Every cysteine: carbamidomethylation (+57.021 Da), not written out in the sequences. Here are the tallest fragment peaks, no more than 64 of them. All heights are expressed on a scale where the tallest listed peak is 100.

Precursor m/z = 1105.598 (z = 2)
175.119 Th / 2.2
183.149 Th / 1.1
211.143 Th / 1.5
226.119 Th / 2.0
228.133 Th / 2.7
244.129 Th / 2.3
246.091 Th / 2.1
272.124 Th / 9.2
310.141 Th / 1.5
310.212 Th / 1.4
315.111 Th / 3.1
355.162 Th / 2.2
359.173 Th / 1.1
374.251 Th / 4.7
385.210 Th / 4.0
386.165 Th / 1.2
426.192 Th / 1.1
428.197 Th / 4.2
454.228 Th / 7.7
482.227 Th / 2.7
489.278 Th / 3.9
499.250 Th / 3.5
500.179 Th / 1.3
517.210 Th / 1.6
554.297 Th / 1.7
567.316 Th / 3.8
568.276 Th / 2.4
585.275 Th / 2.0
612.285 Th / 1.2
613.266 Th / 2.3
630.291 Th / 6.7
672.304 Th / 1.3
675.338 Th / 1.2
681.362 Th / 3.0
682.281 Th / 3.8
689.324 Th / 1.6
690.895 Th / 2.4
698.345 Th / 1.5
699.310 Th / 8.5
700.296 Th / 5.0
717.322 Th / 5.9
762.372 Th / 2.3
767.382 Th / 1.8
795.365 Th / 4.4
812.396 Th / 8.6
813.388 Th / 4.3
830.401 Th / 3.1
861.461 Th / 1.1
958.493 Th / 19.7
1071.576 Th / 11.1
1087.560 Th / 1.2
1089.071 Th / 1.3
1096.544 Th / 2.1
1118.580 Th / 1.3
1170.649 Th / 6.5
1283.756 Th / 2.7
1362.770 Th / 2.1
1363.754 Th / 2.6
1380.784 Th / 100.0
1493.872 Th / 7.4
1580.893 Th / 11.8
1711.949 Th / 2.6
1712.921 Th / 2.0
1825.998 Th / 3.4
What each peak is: 175.119 [y1], 183.149 [internal-IP-CO], 211.143 [internal-IP], 228.133 [internal-IN], 244.129 [a3], 246.091 [internal-NM], 272.124 [b3], 310.212 [internal-PIV], 359.173 [internal-INM], 374.251 [y3], 385.210 [b4], 482.227 [b5-NH3], 489.278 [y4], 499.250 [b5], 612.285 [b6-H2O], 613.266 [b6-NH3], 630.291 [b6], 675.338 [y6], 689.324 [a7], 690.895 [y13^2], 699.310 [b7-H2O], 700.296 [b7-NH3], 717.322 [b7], 762.372 [y7], 812.396 [b8-H2O], 813.388 [b8-NH3], 830.401 [b8], 958.493 [y9], 1071.576 [y10], 1170.649 [y11], 1362.770 [y13-H2O], 1363.754 [y13-NH3], 1380.784 [y13], 1493.872 [y14], 1580.893 [y15], 1711.949 [y16], 1825.998 [y17]
Hits:
1. DGVINMSIPIVLPVSADDKAR - 0.99
Explained intensity: 81% | Bond coverage: 14 of 20 | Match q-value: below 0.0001 | Measured neutral mass: 2209.181 Da | Order taken from the database: D1-V3, P9-I10, P13-V14, A16-D17, K19-A20

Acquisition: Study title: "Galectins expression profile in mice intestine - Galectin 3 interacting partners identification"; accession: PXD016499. This sample is of Mus musculus origin. Conditions of this sample: strain: C57BL/6; material: jejunum enterocytes. Protease used: trypsin. Fragmentation = HCD.